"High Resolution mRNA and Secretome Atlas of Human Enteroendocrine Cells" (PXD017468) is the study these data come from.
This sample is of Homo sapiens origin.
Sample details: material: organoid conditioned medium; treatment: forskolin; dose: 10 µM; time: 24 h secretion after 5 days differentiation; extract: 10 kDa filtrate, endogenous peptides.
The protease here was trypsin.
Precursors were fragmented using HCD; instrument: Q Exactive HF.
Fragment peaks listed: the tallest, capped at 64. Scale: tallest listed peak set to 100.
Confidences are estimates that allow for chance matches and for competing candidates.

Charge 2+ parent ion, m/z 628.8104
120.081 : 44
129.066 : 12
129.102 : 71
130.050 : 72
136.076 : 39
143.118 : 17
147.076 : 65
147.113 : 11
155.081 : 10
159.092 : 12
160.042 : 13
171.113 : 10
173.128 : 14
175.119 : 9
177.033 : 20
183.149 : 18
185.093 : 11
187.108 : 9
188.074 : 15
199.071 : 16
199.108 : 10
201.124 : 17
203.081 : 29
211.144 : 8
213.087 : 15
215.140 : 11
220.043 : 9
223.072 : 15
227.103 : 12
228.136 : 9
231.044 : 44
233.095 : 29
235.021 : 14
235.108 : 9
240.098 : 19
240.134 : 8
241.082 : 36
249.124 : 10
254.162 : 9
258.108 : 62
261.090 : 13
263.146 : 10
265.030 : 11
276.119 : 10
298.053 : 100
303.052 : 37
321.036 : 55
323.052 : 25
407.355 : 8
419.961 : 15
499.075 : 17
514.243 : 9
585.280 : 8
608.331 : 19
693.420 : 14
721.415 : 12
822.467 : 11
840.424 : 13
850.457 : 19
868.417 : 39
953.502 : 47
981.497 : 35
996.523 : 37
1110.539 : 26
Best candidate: MEPRAPWIEQ
Confidence: very high
Competing matches: none close
Molecular formula: C56H85N15O16S; Calculated mass: 1255.6019 Da; Precursor mass error: +3.4 ppm; Matched intensity: 35%; Protein: HLA class I histocompatibility antigen, A alpha chain (HLA-A, P04439); Species: Homo sapiens; Measured neutral mass: 1255.606 Da; Termini: one end was not made by the enzyme; Residues the ladder does not order: M1-E2, P3-R4, P6-W7
What each peak is:
ion	m/z
y1-H2O	129.07
y1-NH3	130.05
y1	147.08
immonium W	159.09
a2	233.10
y2-H2O	258.11
b2	261.09
y2	276.12
b4	514.24
b5	585.28
internal PRAPW	608.33
internal PRAPWI	721.42
b7	868.42
a8	953.50
b8	981.50
y8	996.52
b9	1110.54